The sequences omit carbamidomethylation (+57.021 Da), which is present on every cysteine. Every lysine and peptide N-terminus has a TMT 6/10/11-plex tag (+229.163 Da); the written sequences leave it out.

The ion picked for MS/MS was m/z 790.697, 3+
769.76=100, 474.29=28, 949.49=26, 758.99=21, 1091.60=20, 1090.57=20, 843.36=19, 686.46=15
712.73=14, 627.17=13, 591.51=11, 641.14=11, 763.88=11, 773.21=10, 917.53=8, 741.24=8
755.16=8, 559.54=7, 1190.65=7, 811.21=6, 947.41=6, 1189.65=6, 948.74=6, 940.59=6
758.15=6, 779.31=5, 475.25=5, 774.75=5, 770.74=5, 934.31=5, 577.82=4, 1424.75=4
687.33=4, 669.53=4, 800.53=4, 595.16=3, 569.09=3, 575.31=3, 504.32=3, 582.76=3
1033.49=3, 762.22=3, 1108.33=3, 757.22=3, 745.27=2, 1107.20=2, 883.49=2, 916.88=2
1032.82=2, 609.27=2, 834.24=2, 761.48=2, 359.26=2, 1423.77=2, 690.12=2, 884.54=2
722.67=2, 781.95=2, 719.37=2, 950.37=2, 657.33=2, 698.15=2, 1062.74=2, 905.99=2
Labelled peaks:
y6: 504.32
y7 +A: 575.31
y11: 1033.49
y12 +G: 1090.57
y13 +V: 1189.65
y15 +PH: 1423.77
y15^2+: 712.73
y17^2+ +NM[+15.9949]: 843.36
b1 +E: 359.26
b2 +D: 474.29
b4 +PD: 686.46
b5 +N: 800.53
b6 +M[+15.9949]: 947.41
b8^2+ +PH: 591.51
b9^2+ +V: 641.14
b10^2+ +G: 669.53
b12^2+ +GN: 755.16
y19-H2O^3+: 627.17
b2 M+1: 475.25
b4 M+1: 687.33
Best candidate: EDPDNM[+15.9949]PHVGGNTWAGGTGGR, probability 0.99
Chemical formula: C95[13C]4H149N30[15N]O35S
Calculated mass: 2369.0658 Da
Intensity explained: 36%
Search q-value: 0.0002
Protein: von Willebrand factor A domain-containing protein 8 (VWA8, A3KMH1)
Location: 1556-1576
Organism: Homo sapiens
Measured neutral mass: 2369.069 Da

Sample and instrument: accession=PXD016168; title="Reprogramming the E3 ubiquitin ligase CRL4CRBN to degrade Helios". Derived from Homo sapiens. Experimental condition: run type: fraction series; strain: Jurkat; material: cells; health: T-cell acute lymphoblastic leukemia cell line; time: 4 hours; tmt channels: vehicle (DMSO) x3, ALV1 1 µM, ALV2 1 µM; fraction: 20. The protein sample was treated with trypsin for digestion. These are CID spectra acquired on Orbitrap Fusion Lumos. Fragment tolerance: 0.5 m/z.